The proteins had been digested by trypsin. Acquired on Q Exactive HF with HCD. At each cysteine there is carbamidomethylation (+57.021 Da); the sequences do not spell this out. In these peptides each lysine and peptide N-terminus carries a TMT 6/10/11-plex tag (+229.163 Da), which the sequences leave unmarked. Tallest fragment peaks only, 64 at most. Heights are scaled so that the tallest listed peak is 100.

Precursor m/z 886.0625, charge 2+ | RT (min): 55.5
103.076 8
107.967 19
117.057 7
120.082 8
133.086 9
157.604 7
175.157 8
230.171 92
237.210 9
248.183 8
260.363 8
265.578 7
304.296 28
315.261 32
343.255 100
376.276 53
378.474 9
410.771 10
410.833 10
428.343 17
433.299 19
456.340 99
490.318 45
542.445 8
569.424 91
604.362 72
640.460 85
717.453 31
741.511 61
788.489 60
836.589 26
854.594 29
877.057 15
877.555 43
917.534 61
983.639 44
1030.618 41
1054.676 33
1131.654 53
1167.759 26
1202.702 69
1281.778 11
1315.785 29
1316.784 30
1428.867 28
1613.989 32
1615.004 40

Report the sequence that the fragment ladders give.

The precursor has m/z 886.0625 and charge 2+, which gives a neutral mass of 1770.110 Da.

y series, read from the C-terminus, beginning at water plus a proton (19.018):
y1 376.276: +357.258 = K(+229.16)
y2 433.299: +57.023 = G
y3 490.318: +57.019 = G
y4 604.362: +114.044 = N
y5 717.453: +113.091 = L/I
y6 788.489: +71.036 = A
y7 917.534: +129.045 = E
y8 1030.618: +113.084 = L/I
y9 1131.654: +101.036 = T
y10 1202.702: +71.048 = A
y11 1315.785: +113.083 = L/I
y12 1428.867: +113.082 = L/I
Mass difference, last y ion to MH+: 342.25 = L/I with the terminal +229.16

We read the b series from the N-terminus, starting from a proton (1.007):
b1 343.255: +342.248 = L/I with the terminal +229.16
b2 456.340: +113.085 = L/I
b3 569.424: +113.084 = L/I
b4 640.460: +71.036 = A
b5 741.511: +101.051 = T
b6 854.594: +113.083 = L/I
b7 983.639: +129.045 = E
b8 1054.676: +71.037 = A
b9 1167.759: +113.083 = L/I

The spectrum matches LLLATIEAINGGK, whose calculated mass is 1770.102 Da. The steps do not tell L from I, so the letters chosen there are not shown by the ladders.

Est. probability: 99%
What each peak is: 230.171 is tag ion, 315.261 is a1, 343.255 is b1, 376.276 is y1, 428.343 is a2, 433.299 is y2, 456.340 is b2, 490.318 is y3, 569.424 is b3, 604.362 is y4, 640.460 is b4, 717.453 is y5, 741.511 is b5, 788.489 is y6, 836.589 is b6-H2O, 854.594 is b6, 877.057 is precursor-H2O²⁺, 877.555 is precursor-NH3²⁺, 917.534 is y7, 983.639 is b7, 1030.618 is y8, 1054.676 is b8, 1131.654 is y9, 1167.759 is b9, 1202.702 is y10, 1315.785 is y11, 1316.784 is y11+i, 1428.867 is y12